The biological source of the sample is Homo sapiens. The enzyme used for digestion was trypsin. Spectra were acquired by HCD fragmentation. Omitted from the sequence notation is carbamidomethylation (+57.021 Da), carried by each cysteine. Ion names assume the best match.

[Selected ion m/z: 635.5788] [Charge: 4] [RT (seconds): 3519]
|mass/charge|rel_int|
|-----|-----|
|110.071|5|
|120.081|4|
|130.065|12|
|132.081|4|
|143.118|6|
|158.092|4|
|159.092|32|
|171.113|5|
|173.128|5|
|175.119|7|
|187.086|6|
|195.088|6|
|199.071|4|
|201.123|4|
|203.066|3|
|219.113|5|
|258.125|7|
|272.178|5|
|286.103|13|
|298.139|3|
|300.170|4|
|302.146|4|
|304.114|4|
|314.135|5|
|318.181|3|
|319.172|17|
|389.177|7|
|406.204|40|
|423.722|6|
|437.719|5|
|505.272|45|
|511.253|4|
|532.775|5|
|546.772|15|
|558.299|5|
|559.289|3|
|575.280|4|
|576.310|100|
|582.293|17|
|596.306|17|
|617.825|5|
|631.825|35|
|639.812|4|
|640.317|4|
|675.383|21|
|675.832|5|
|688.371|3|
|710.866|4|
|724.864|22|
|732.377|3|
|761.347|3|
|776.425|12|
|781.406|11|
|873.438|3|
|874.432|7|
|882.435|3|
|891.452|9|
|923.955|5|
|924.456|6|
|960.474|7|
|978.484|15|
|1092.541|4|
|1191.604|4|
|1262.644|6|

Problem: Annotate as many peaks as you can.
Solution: 175.12 is y1, 319.17 is y3, 406.20 is y4, 505.27 is y5, 576.31 is y6, 675.38 is y7, 776.43 is y8, 891.45 is y9, 978.48 is y10, 195.09 is b2, 761.35 is b6, 874.43 is b7, 437.72 is b7^2, 511.25 is b8^2, 1092.54 is b9, 546.77 is b9^2, 1191.60 is b10, 596.31 is b10^2, 1262.64 is b11, 631.83 is b11^2, 724.86 is b12^2, 781.41 is b13^2, 882.44 is b15^2, 158.09 is y1-NH3, 302.15 is y3-NH3, 389.18 is y4-NH3, 558.30 is y6-H2O, 559.29 is y6-NH3, 873.44 is y9-H2O, 960.47 is y10-H2O, 314.14 is b3-H2O, 923.96 is b16-H2O^2, 143.12 is internal-AV-CO, 171.11 is internal-AV, 173.13 is internal-LS-CO, 201.12 is internal-LS, 203.07 is internal-SD, 219.11 is internal-FA, 258.13 is internal-AW, 272.18 is internal-WI-CO, 286.10 is internal-SDT-H2O, 300.17 is internal-WI, 304.11 is internal-SDT, 318.18 is internal-FAV, 110.07 is H immonium, 120.08 is F immonium, 159.09 is W immonium, 924.46 is b16-H2O^2 13C

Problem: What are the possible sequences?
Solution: HGHKDWIFAVAWLSDTVAVSGSR
Estimated confidence: 99%
Competing matches: none

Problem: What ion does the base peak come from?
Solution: The signal at m/z 576.310 corresponds to y6, namely the last 6 residues (AVSGSR), charge 1+.

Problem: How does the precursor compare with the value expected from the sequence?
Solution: The error is +3.7 ppm, given a calculated m/z of 635.5765.

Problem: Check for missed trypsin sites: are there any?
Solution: 1; cleavage was missed after K4.

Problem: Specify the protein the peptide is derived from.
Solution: DDB1- and CUL4-associated factor 12-like protein 1 (DCAF12L1, Q5VU92), residues 191 to 213 (shared; other genes: 1).